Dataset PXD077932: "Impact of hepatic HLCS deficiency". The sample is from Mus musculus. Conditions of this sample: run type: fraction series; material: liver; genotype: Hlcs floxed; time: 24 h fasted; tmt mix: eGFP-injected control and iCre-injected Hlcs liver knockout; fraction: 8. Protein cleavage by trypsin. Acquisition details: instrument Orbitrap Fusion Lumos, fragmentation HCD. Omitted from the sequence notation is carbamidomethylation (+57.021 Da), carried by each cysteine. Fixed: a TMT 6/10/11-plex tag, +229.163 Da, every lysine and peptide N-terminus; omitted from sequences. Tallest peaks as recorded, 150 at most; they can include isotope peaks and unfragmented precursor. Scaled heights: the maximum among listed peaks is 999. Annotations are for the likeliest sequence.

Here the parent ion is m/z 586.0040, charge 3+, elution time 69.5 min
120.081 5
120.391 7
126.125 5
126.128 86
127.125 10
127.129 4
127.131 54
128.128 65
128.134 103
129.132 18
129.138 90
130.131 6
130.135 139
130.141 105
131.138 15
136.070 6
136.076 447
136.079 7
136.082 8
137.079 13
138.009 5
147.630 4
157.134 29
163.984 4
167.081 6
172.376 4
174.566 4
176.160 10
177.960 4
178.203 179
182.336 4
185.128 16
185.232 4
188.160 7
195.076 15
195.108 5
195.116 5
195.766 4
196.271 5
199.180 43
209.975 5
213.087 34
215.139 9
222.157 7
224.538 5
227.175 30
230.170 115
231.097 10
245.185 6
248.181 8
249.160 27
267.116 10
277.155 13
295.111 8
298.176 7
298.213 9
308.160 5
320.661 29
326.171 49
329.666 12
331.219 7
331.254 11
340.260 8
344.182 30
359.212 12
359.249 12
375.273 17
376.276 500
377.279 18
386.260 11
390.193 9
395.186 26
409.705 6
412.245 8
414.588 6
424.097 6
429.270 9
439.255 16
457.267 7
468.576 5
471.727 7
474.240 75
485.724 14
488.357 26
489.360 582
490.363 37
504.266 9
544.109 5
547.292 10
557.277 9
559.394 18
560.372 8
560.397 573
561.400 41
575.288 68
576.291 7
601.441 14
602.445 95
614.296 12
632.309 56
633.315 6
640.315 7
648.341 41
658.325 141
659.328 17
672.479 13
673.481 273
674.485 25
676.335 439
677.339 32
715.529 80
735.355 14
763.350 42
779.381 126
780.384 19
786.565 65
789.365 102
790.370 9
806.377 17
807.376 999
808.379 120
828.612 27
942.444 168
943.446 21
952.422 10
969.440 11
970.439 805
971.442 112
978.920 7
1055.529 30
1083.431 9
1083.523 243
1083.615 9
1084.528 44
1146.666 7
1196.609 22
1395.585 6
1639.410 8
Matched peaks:
376.28: y1 +K
489.36: y2 +L
245.19: y2++
560.40: y3 +A
673.48: y4 +L
786.57: y5 +L
359.21: b1 +E
474.24: b2 +D
575.29: b3 +T
676.34: b4 +T
807.38: b5 +M
970.44: b6 +Y
1083.52: b7 +L
1196.61: b8 +L
359.25: y1-NH3
557.28: b3-H2O
658.33: b4-H2O
789.37: b5-H2O
952.42: b6-H2O
331.22: a1
547.29: a3
648.34: a4
779.38: a5
942.44: a6
1055.53: a7
157.13: internal LA-CO
185.13: internal LA
199.18: internal LL-CO
227.18: internal LL
249.16: internal YL-CO
267.12: internal MY-CO
277.16: internal YL
295.11: internal MY
298.21: internal LLA
136.08: imm(Y)
230.17: tag ion
126.13: reporter
126.13: reporter
127.13: reporter
127.13: reporter
127.13: reporter
128.13: reporter
128.13: reporter
129.13: reporter
129.14: reporter
130.13: reporter
130.14: reporter
130.14: reporter
131.14: reporter
137.08: imm(Y) iso1
377.28: y1 iso1
490.36: y2 iso1
561.40: y3 iso1
576.29: b3 iso1
659.33: b4-H2O iso1
674.49: y4 iso1
677.34: b4 iso1
780.38: a5 iso1
790.37: b5-H2O iso1
808.38: b5 iso1
943.45: a6 iso1
971.44: b6 iso1
1084.53: b7 iso1
First choice: EDTTMYLLALK
Confidence: very high
Chemical formula: C74[13C]8H136N14[15N]2O23S
Precursor mass error: +0.4 ppm
Explained intensity: 86%
Bonds covered: 10 of 10
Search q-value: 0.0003
Protein: Microsomal triglyceride transfer protein large subunit (Mttp, O08601)
Neutral mass: 1754.990 Da